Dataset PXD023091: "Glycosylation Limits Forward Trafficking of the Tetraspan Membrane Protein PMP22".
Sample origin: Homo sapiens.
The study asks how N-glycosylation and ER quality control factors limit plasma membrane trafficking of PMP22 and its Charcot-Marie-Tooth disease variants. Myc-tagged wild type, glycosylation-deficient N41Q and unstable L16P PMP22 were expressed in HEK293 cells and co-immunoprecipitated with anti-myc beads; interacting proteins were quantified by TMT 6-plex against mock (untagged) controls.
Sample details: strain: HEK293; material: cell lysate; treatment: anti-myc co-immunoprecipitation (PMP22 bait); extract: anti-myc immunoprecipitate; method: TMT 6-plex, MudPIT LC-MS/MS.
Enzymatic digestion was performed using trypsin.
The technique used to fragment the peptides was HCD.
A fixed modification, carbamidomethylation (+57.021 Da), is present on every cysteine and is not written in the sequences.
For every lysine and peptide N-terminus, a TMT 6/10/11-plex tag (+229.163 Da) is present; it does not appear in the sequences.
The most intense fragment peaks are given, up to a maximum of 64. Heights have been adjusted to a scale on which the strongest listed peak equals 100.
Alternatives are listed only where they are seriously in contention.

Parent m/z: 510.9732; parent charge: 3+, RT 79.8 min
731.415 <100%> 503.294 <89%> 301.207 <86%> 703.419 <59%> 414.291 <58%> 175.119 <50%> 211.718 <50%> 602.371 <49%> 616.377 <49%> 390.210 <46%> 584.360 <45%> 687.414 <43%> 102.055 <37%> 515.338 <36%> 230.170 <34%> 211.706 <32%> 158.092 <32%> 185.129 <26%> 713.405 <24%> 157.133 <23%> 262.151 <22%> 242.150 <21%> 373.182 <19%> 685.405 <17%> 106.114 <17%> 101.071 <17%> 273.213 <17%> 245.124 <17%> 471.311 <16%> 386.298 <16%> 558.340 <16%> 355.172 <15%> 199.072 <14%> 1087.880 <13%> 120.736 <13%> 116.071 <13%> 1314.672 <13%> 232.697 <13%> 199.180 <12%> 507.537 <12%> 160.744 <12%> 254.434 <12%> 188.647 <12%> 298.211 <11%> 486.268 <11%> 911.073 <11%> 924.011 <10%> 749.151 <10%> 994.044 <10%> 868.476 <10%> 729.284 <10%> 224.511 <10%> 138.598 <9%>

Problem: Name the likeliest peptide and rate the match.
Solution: ALTSEIALLQSR
Probability: 0.99

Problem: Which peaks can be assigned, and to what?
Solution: 175.119 y1 +R, 262.151 y2 +S, 390.210 y3 +Q, 503.294 y4 +L, 616.377 y5 +L, 687.414 y6 +A, 301.207 b1 +A, 414.291 b2 +L, 515.338 b3 +T, 602.371 b4 +S, 731.415 b5 +E, 158.092 y1-NH3, 245.124 y2-NH3, 373.182 y3-NH3, 486.268 y4-NH3, 584.360 b4-H2O, 713.405 b5-H2O, 273.213 a1, 386.298 a2, 703.419 a5, 157.133 IA-CO internal, 185.129 IA internal, 242.150 LQ internal, 298.211 IAL internal, 101.071 immonium Q, 102.055 immonium E, 230.170 cleaved tag

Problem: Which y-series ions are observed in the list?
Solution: y1, y2, y3, y4, y5 and y6.

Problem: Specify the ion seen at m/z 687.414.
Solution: Peak at m/z 687.414, assigned y6: the last 6 residues (ALLQSR), charge 1+.